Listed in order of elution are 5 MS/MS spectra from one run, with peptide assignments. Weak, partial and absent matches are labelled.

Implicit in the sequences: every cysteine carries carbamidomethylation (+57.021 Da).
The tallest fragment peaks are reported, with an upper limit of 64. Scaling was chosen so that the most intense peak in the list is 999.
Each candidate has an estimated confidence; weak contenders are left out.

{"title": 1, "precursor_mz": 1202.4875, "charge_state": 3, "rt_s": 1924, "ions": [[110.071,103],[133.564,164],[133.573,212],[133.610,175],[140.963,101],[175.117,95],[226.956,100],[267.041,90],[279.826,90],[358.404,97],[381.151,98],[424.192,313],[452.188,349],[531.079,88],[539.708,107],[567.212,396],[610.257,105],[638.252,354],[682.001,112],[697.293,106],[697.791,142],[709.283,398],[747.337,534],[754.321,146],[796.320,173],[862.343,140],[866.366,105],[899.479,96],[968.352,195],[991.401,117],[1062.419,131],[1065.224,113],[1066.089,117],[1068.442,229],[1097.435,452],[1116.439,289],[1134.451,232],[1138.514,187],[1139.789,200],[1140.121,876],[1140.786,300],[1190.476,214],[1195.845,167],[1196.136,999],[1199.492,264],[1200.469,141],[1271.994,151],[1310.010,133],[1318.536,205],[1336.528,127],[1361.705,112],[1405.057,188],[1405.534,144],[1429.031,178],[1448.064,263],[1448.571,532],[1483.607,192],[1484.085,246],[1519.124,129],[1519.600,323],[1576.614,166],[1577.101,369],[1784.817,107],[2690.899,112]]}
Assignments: y1 +R = 175.117, y7 = 747.337, y8 +D = 862.343, y9 +E = 991.401, y10 +A = 1062.419, y11 +H = 1199.492, y13++ +GH = 697.293, y14++ +N = 754.321, y19++ = 1068.442, y21++ +ED = 1190.476, y23++ +QQ = 1318.536, y26++ +SGD = 1448.064, y27++ +A = 1483.607, y28++ +A = 1519.124, y29++ +D = 1576.614, y32+++ +AGH = 1139.789, b5 = 452.188, b6 +D = 567.212, b7 +A = 638.252, b8 +A = 709.283, b9 +S = 796.320, b11 +GD = 968.352, b22++ = 1134.451, b27++ = 1429.031, y16-NH3++ = 866.366, y23-NH3++ = 1310.010, b12-H2O++ = 539.708, b14-NH3 = 1336.528, b21-NH3++ = 1097.435, b28-H2O++ = 1448.571, b30-H2O++ = 1577.101, a5 = 424.192, a7 = 610.257, prec-NH3+++ = 1196.136, DAGH internal = 381.151, imm H = 110.071, y13++ M+1 = 697.791, y32+++ M+1 = 1140.121
Top candidate: ADAGHDAASGDQQEDEEEQLNGHHAEDGEQNGSR isolated at M+2
How sure: 40%
Other contenders: ADAGHDAASGDQQ[Deamidated]EDEEEQLNGHHAEDGEQNGSR isolated at M+1, 30%; ADAGHDAASGDQ[Deamidated]QEDEEEQLNGHHAEDGEQNGSR isolated at M+1, 20%

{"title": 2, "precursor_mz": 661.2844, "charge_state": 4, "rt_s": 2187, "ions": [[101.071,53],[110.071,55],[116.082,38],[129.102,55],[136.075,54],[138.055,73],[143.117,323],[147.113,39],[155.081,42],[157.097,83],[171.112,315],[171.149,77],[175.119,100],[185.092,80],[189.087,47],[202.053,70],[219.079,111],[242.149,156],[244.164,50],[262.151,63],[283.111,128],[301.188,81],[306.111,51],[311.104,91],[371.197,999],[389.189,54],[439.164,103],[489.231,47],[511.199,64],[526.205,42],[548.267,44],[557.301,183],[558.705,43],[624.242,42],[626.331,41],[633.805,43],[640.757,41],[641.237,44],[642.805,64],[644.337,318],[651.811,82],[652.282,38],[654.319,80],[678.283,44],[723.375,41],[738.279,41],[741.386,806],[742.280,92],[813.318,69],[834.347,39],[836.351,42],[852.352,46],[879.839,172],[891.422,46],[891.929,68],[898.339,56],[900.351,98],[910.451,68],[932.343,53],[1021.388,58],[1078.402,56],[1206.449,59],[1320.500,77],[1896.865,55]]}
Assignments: y1 +K = 147.113, y2 +P = 244.164, y3 +G = 301.188, y7 = 557.301, y8 +S = 644.337, y9 +P = 741.386, y9++ = 371.197, b2 +M[Oxidation]Y = 311.104, b3 +Q = 439.164, b6 +GGA = 624.242, b8 +GG = 738.279, b18++ = 879.839, y1-H2O = 129.102, y8-H2O = 626.331, y9-H2O = 723.375, b17-H2O++ = 813.318, a2 = 283.111, GP internal = 155.081, PS-CO internal = 157.097, PS internal = 185.092, imm Q = 101.071, imm H = 110.071, imm Y = 136.075
Top candidate: M[Oxidation]YQGGAGGPPTGHADDDDAAPSGAGAGPK isolated at M+1
How sure: 90%
Chemical formula: C108H161N33O43S

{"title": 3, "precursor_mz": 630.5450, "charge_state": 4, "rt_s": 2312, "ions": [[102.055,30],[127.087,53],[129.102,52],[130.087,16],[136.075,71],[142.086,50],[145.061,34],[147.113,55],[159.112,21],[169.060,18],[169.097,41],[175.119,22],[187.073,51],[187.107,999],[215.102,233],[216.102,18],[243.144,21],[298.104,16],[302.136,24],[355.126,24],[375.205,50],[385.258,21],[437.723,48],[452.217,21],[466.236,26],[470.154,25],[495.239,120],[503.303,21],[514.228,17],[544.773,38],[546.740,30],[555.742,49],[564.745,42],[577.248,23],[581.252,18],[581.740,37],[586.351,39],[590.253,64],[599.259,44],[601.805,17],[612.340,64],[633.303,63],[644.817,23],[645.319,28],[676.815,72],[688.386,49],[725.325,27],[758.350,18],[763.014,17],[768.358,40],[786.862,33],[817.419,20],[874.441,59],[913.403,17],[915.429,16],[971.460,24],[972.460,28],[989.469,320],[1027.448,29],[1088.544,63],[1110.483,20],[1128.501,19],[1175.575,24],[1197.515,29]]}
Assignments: y1 +K = 147.113, y3 +PM = 375.205, y4 +K = 503.303, y6 +AN = 688.386, y7 +E = 817.419, y8 +G = 874.441, y8++ = 437.723, y9 +N[Deamidated] = 989.469, y9++ = 495.239, y10 +V = 1088.544, y10++ = 544.773, y11 +S = 1175.575, y17++ = 915.429, y22+++ = 768.358, b2 +DV = 215.102, b3 +S = 302.136, y1-H2O = 129.102, y1-NH3 = 130.087, y9-H2O = 971.460, y9-NH3 = 972.460, b11-NH3 = 1110.483, b11-NH3++ = 555.742, a2 = 187.107, SG internal = 145.061, GE-H2O internal = 169.060, GE internal = 187.073, NK internal = 243.144, imm E = 102.055
Top candidate: DVSGSELNHSTNTSVN[Deamidated]GEANKPMK isolated at M+2
How sure: 90%
Chemical formula: C101H165N31O42S

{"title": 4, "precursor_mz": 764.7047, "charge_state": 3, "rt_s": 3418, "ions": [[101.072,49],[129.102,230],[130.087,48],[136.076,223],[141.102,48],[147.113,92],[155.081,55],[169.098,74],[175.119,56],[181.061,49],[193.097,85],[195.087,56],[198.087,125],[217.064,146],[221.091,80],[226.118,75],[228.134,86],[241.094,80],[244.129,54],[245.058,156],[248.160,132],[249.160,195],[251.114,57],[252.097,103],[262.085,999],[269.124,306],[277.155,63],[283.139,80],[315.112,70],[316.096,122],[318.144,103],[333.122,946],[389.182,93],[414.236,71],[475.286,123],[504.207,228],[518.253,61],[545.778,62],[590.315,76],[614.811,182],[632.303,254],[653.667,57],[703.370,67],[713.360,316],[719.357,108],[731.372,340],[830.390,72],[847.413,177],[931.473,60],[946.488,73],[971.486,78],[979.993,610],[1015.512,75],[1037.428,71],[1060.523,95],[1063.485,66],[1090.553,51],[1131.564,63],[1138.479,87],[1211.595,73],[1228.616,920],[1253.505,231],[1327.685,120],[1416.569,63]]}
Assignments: y1 +K = 147.113, y2 +T = 248.160, y4 +NL = 475.286, y5 +D = 590.315, y6 +E = 719.357, y7 +Q = 847.413, y8 +V = 946.488, y9 +N = 1060.523, y10 +A = 1131.564, y11 +P = 1228.616, y11++ = 614.811, y12 +V = 1327.685, y17++ = 931.473, y18++ +P = 979.993, y18+++ = 653.667, y19++ +A = 1015.512, b2 +M[Oxidation]N = 262.085, b3 +A = 333.122, b10 = 1063.485, y1-H2O = 129.102, y1-NH3 = 130.087, y7-NH3 = 830.390, y11-NH3 = 1211.595, y18-NH3++ = 971.486, b2-CH4SO = 198.087, b2-NH3 = 245.058, b3-CH4SO = 269.124, b3-H2O = 315.112, b3-NH3 = 316.096, AP-CO internal = 141.102, PG internal = 155.081, AP internal = 169.098, GY-CO internal = 193.097, GY internal = 221.091, APG internal = 226.118, VQ internal = 228.134, DK internal = 244.129, NAP internal = 283.139, PGY internal = 318.144, APGY internal = 389.182, ADKV internal = 414.236, PGYAD internal = 504.207, PGYADK internal = 632.303, imm Q = 101.072, imm Y = 136.076
Top candidate: M[Oxidation]NAPGYADKVPANVQEDNLTK isolated at M+1
How sure: 99%
Chemical formula: C97H155N27O35S

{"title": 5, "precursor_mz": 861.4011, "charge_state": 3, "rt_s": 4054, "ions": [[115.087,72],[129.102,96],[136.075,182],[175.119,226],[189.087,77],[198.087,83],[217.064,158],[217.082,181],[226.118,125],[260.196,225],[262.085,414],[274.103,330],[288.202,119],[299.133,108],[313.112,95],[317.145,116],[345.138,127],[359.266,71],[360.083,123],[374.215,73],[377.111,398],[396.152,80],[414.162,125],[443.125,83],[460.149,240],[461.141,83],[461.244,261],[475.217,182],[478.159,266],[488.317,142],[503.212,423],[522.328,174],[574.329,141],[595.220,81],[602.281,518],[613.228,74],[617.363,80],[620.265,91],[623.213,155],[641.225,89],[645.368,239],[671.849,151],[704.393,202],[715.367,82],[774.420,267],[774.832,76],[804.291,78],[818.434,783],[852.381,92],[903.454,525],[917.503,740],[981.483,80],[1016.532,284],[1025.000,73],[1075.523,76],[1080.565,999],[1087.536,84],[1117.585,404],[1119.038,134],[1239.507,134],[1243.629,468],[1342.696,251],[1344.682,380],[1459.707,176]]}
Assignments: y1 +R = 175.119, y3 +QA = 374.215, y4 +S = 461.244, y5 +I = 574.329, y6 +A = 645.368, y7 +E = 774.420, y8 +E = 903.454, y9 +I = 1016.532, y10 +T = 1117.585, y12 +PQ = 1342.696, y12++ = 671.849, y17++ = 981.483, y18++ +S = 1025.000, y19++ +T = 1075.523, y20++ +S = 1119.038, b2 +TD = 217.082, b3 +G = 274.103, b4 +A = 345.138, b12 = 1239.507, b5-H2O = 414.162, b15-NH3++ = 774.832, a2 = 189.087, a4 = 317.145
Top candidate: TDGASTSTEM[Oxidation]KNPQTIEEAISQAR isolated at M+1
How sure: 90%
Chemical formula: C103H173N31O44S

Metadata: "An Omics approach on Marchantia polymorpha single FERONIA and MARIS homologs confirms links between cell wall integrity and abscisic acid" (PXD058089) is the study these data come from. Sampled organism(s): Marchantia polymorpha. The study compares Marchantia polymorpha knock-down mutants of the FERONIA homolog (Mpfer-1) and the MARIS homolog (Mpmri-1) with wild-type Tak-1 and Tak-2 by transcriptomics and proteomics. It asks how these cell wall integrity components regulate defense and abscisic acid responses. Experimental condition: run type: fraction series; material: thallus with rhizoids; pooled conditions: Tak-1, Tak-2, Mpfer-1, Mpmri-1; extract: strong cation exchange fractionation; fraction: SCX fraction 5. Enzymatic digestion was performed using trypsin. Spectra from Q Exactive Plus, fragmentation method HCD.